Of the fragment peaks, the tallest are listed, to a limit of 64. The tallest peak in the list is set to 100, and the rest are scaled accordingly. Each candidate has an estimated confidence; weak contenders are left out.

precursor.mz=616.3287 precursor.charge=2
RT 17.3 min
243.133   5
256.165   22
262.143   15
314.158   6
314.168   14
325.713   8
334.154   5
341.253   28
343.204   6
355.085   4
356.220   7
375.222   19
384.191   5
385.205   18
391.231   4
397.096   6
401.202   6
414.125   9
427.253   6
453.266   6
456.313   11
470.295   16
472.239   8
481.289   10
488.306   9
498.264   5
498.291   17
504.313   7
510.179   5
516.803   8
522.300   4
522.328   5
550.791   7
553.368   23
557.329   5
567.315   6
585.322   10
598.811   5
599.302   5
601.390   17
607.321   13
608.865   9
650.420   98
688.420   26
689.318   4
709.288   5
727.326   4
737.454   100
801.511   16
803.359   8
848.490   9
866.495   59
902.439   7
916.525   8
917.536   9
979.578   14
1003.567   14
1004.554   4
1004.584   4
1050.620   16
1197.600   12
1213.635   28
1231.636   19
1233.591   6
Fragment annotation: {"262.143": "y2", "375.222": "y3", "414.125": "b4-17", "470.295": "y4-18", "488.306": "y4", "550.791": "y10-17^2+", "601.390": "y5", "607.321": "parent-18^2+", "688.420": "y6", "727.326": "b7-17", "801.511": "y7", "916.525": "y8", "917.536": "y8 isotope", "1003.567": "y9"}
Plausible peptides:
- NNSDLSLIIDK 99%
PTMs: none
Formula: C52H90N14O20
Monoisotopic mass: 1230.6456 Da
Precursor mass error: -2.2 ppm
Explained intensity: 21%
Organism: Saccharomyces cerevisiae
Precursor neutral mass: 1230.643 Da

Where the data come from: Source species: Saccharomyces cerevisiae. Experimental condition: strain: BY4741; material: isolated vacuoles; genotype: vps35 deletion; time: stationary phase. Cleaved with trypsin. Acquisition was done on timsTOF Pro.